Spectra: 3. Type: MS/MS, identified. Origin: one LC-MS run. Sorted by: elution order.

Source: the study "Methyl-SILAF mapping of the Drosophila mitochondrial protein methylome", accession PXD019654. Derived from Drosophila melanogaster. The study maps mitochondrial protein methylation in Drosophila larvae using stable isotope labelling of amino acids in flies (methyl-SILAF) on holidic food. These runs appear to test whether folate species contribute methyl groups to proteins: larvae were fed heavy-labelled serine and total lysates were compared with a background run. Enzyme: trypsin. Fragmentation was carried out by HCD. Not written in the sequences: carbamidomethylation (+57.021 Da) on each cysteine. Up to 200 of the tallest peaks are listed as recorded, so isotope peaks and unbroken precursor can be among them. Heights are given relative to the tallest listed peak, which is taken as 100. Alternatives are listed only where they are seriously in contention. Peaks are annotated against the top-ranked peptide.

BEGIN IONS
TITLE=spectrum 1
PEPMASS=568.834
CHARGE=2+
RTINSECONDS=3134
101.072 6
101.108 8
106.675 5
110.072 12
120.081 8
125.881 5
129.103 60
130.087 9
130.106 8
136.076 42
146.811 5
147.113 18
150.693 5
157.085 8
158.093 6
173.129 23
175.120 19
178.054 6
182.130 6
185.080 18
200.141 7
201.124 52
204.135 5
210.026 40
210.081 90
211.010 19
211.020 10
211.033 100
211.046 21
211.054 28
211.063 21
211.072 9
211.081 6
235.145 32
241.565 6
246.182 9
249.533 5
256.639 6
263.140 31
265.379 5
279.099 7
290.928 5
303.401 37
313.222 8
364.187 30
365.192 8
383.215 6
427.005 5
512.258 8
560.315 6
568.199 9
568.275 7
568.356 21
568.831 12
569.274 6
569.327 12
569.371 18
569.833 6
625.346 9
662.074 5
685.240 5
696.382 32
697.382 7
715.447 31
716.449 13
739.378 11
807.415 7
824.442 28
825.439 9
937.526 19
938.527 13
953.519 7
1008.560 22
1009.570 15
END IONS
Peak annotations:
175.12: y1 +R
383.22: y3 +HA
512.26: y4 +E
625.35: y5 +L
696.38: y6 +A
824.44: y7 +Q
937.53: y8 +L
1008.56: y9 +A
200.14: b2 +KA
313.22: b3 +L
158.09: y1-17
807.42: y7-17
182.13: b2-18
101.11: a1
560.32: p-17^2+
568.83: p^2+
101.07: immonium Q
110.07: immonium H
569.33: p^2+ iso1
569.83: p^2+ iso2
697.38: y6 iso1
825.44: y7 iso1
938.53: y8 iso1
1009.57: y9 iso1
Ranking:
1. KALQALEHAR | confident, 99%
Theoretical neutral mass: 1135.6462 Da | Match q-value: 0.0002

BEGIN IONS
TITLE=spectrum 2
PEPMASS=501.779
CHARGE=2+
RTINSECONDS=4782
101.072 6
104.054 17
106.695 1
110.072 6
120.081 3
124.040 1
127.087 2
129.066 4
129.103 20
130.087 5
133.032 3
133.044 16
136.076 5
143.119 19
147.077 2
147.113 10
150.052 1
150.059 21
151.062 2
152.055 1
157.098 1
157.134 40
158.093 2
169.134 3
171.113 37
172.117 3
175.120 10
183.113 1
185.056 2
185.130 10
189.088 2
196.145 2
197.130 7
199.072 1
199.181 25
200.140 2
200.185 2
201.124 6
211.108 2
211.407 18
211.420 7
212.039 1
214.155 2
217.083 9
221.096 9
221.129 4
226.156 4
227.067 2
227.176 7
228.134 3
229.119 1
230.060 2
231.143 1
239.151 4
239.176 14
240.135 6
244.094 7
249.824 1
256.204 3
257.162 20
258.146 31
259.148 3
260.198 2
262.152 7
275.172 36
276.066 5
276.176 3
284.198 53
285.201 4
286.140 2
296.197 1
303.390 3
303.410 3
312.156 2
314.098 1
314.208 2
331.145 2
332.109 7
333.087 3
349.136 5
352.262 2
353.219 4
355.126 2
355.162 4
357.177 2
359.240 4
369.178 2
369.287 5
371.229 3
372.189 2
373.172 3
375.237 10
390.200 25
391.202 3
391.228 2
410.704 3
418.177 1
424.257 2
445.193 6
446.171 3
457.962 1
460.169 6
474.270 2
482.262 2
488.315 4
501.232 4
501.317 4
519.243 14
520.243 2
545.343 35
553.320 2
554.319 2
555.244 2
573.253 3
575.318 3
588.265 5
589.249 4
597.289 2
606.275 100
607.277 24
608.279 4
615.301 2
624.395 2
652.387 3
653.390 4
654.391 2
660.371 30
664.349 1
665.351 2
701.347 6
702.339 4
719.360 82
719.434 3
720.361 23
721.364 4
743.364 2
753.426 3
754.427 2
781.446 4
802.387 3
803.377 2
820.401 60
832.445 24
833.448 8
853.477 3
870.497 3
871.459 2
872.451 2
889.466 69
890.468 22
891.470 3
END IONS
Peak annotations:
147.11: y1 +K
275.17: y2 +Q
390.20: y3 +D
519.24: y4 +E
606.28: y5 +S
719.36: y6 +L
832.45: y7 +L
889.47: y8 +G
171.11: b2 +LG
284.20: b3 +L
129.10: y1-18
130.09: y1-17
257.16: y2-18
258.15: y2-17
372.19: y3-18
373.17: y3-17
501.23: y4-18
588.27: y5-18
589.25: y5-17
701.35: y6-18
702.34: y6-17
871.46: y8-18
143.12: a2
256.20: a3
183.11: internal LS-18
189.09: internal SE-28
199.07: internal SE-18
199.18: internal LL-28
201.12: internal LS
217.08: internal SE
227.18: internal LL
244.09: internal DQ
296.20: internal LLS-18
314.10: internal SED-18
314.21: internal LLS
332.11: internal SED
371.23: internal GLLS
445.19: internal LSED
460.17: internal SEDQ
101.07: immonium Q
172.12: b2 iso1
200.19: internal LL-28 iso1
259.15: y2-17 iso1
276.18: y2 iso1
285.20: b3 iso1
391.20: y3 iso1
520.24: y4 iso1
607.28: y5 iso1
608.28: y5 iso2
720.36: y6 iso1
721.36: y6 iso2
833.45: y7 iso1
890.47: y8 iso1
891.47: y8 iso2
Ranking:
1. LGLLSEDQK | confident, 99%
Theoretical neutral mass: 1001.5393 Da | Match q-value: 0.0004

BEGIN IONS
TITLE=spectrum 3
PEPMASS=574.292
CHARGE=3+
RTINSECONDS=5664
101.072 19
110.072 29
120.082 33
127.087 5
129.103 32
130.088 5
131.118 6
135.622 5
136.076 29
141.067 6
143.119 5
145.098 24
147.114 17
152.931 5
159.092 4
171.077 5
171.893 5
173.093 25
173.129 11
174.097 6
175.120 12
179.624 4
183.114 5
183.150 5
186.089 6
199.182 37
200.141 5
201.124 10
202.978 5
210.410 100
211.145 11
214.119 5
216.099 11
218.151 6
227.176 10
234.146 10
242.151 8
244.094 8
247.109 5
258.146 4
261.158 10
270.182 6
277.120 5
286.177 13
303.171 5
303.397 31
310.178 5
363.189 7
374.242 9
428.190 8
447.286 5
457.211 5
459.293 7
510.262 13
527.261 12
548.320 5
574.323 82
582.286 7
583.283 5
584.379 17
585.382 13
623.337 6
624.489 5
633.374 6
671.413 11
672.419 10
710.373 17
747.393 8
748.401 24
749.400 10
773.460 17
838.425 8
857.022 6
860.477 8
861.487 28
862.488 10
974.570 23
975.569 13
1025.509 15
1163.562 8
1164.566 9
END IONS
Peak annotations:
147.11: y1 +K
234.15: y2 +S
363.19: y3 +E
510.26: y4 +F
623.34: y5 +L
710.37: y6 +S
838.43: y7 +Q
186.09: b2 +AN
428.19: b4 +QN
527.26: b5 +V
129.10: y1-18
130.09: y1-17
173.09: y3-18^2+
303.17: y5-18^2+
101.07: immonium Q
120.08: immonium F
Ranking:
1. ANQNVIDQQSLFESK | confident, 99%
Theoretical neutral mass: 1719.8428 Da | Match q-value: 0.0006